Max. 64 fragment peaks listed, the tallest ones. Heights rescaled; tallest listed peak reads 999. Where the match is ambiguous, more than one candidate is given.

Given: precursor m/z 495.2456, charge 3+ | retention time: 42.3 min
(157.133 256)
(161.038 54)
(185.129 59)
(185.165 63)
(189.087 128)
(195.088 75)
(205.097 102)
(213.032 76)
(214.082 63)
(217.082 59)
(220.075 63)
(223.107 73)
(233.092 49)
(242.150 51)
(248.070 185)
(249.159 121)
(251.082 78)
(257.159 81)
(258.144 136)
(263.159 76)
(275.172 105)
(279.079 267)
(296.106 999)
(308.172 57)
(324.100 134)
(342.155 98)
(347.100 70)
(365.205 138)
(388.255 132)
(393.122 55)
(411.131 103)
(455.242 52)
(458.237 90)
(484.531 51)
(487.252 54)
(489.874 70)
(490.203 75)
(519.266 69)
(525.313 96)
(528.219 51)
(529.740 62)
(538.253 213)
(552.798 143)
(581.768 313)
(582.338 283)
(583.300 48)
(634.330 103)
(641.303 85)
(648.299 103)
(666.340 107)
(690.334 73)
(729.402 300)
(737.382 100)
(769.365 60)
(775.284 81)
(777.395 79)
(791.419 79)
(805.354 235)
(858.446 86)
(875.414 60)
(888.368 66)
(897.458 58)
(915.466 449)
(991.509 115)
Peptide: DTYIENEKLSSGK (strong)
Modifications: none
Chemical formula: C63H102N16O25
Mass error: -3.5 ppm
Cleavages seen: 3 of 12
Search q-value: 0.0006
Protein match: Dolichyl-diphosphooligosaccharide--protein glycosyltransferase subunit 1 (Rpn1, G3HID0)
Measured neutral mass: 1482.715 Da
Stretches of unproven order: D1-T2, E5-K13
Identified fragments: 189.09 is a2 | 217.08 is b2 | 487.25 is y9-H2O^2 | 552.80 is y10^2 | 634.33 is y11^2 | 991.51 is y9
Apparently also in the isolation window: C(cam)YSC(cam)GEFGHIQK, 3+, precursor 495.88. Ions: 275.17 is y2 | 324.10 is b2 | 388.26 is y3 | 411.13 is b3 | 525.31 is y4 | 582.34 is y5 | 729.40 is y6 | 858.45 is y7 | 915.47 is y8

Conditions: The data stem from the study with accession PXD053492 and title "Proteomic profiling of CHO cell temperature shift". Species: Cricetulus griseus. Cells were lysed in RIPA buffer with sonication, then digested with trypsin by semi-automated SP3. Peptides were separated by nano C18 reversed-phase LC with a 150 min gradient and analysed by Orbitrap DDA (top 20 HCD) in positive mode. Conditions of this sample: strain: CHO-K1 (monoclonal antibody producing); material: cells; medium: SFM-II; treatment: 37 °C (no shift). The digest was prepared with trypsin. Run on Orbitrap Eclipse, fragmented with HCD.